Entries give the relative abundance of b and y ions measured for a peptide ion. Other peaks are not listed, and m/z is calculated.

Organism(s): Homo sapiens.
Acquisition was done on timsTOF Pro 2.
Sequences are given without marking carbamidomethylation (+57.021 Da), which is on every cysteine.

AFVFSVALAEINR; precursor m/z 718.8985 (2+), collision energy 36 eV
1218.684=19 "y11"
1119.616=42 "y10"
972.547=9 "y9"
885.515=11 "y8"
786.447=71 "y7"
722.387=31 "b7"
715.410=100 "y6"
602.326=38 "y5"
552.282=39 "b5"
531.289=41 "y4"
465.250=42 "b4"
402.246=24 "y3"
318.181=30 "b3"
219.113=9 "b2"

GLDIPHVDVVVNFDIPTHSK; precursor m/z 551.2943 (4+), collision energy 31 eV
1058.526=44 "y9"
1045.568=24 "b10"
946.499=27 "b9"
944.484=39 "y8"
847.431=20 "b8"
797.415=45 "y7"
732.404=48 "b7"
682.388=39 "y6"
569.304=100 "y5"
523.287=28 "b10 2+"
472.251=22 "y4"
371.204=34 "y3"
286.140=47 "b3"
285.156=34 "y5 2+"

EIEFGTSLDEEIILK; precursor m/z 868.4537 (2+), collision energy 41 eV
1250.542=46 "b11"
1217.662=12 "y11"
1121.500=27 "b10"
1059.593=29 "y9"
992.457=22 "b9"
972.561=23 "y8"
859.477=100 "y7"
744.450=55 "y6"
677.314=29 "b6"
615.408=24 "y5"
576.266=23 "b5"
519.245=38 "b4"
486.365=62 "y4"
373.281=27 "y3"
372.177=60 "b3"
260.197=54 "y2"
243.134=29 "b2"

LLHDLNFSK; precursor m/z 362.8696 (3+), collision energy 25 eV
723.367=19 "y6"
608.340=36 "y5"
592.345=81 "b5"
495.256=35 "y4"
479.261=67 "b4"
381.213=38 "y3"
364.234=63 "b3"
240.134=100 "b4 2+"

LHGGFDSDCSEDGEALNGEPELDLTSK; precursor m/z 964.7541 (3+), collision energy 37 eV
1315.674=12 "y12"
1076.410=31 "b10"
995.890=51 "b19 2+"
989.378=24 "b9"
931.368=61 "b18 2+"
902.858=100 "b17 2+"
902.483=69 "y8"
845.836=62 "b16 2+"
844.405=32 "y16 2+"
805.430=35 "y7"
789.294=50 "b15 2+"
786.891=50 "y15 2+"
753.776=59 "b14 2+"
714.321=41 "b7"
689.254=53 "b13 2+"
676.388=52 "y6"
658.341=84 "y12 2+"
627.289=27 "b6"
601.799=60 "y11 2+"
563.304=36 "y5"
451.745=70 "y8 2+"
335.193=53 "y3"

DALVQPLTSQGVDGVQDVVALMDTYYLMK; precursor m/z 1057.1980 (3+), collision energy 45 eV
1209.647=47 "b12"
1177.563=45 "y9"
1110.579=23 "b11"
933.439=40 "y7"
925.499=21 "b9"
923.460=42 "y16 2+"
845.415=21 "y14 2+"
818.412=57 "y6"
737.419=23 "b7"
717.364=68 "y5"
554.301=68 "y4"
527.282=23 "b5"
399.224=100 "b4"
300.155=68 "b3"
278.153=42 "y2"